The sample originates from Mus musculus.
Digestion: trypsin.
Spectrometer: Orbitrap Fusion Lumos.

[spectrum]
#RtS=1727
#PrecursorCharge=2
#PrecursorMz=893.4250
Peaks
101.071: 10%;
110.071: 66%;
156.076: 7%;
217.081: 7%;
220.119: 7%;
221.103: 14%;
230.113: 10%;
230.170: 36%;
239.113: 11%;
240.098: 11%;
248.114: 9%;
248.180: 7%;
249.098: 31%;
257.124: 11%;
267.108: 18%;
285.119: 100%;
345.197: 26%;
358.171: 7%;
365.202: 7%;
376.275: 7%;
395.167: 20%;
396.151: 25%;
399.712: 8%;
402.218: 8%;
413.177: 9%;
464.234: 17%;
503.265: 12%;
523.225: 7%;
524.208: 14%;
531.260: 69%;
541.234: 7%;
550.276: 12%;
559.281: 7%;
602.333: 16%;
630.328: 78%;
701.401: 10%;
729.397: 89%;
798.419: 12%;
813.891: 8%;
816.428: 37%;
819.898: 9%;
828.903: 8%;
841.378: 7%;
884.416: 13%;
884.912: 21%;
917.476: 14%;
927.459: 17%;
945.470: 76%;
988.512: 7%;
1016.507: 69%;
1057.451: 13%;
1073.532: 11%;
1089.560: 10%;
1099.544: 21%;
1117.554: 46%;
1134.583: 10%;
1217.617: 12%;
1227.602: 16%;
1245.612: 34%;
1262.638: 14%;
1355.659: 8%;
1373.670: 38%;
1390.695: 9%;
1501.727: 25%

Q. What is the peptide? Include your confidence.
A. (tmt)-DGEVVSEATQQQHE
ID confidence: almost certain

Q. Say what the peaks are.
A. 101.071 (Q immonium), 110.071 (H immonium), 217.081 (SE internal), 230.113 (TQ internal), 230.170 (whole tag), 257.124 (QQ internal), 267.108 (y2-H2O), 285.119 (y2), 345.197 (b1), 358.171 (TQQ internal), 395.167 (y3-H2O), 396.151 (y3-NH3), 402.218 (b2), 413.177 (y3), 503.265 (a3), 523.225 (y4-H2O), 524.208 (y4-NH3), 531.260 (b3), 541.234 (y4), 602.333 (a4), 630.328 (b4), 701.401 (a5), 729.397 (b5), 798.419 (b6-H2O), 816.428 (b6), 819.898 (b13^2), 841.378 (y7), 884.416 (precursor-H2O^2), 884.912 (precursor-NH3^2), 917.476 (a7), 927.459 (b7-H2O), 945.470 (b7), 988.512 (a8), 1016.507 (b8), 1057.451 (y9), 1089.560 (a9), 1099.544 (b9-H2O), 1117.554 (b9), 1217.617 (a10), 1227.602 (b10-H2O), 1245.612 (b10), 1355.659 (b11-H2O), 1373.670 (b11), 1501.727 (b12)

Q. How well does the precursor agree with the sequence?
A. Error in ppm: -1.4 (calculated m/z 893.4263).

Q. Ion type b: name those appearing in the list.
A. b1, b2, b3, b4, b5, b6, b7, b8, b9, b10, b11, b12 and b13.

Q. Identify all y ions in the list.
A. y2, y3, y4, y7 and y9.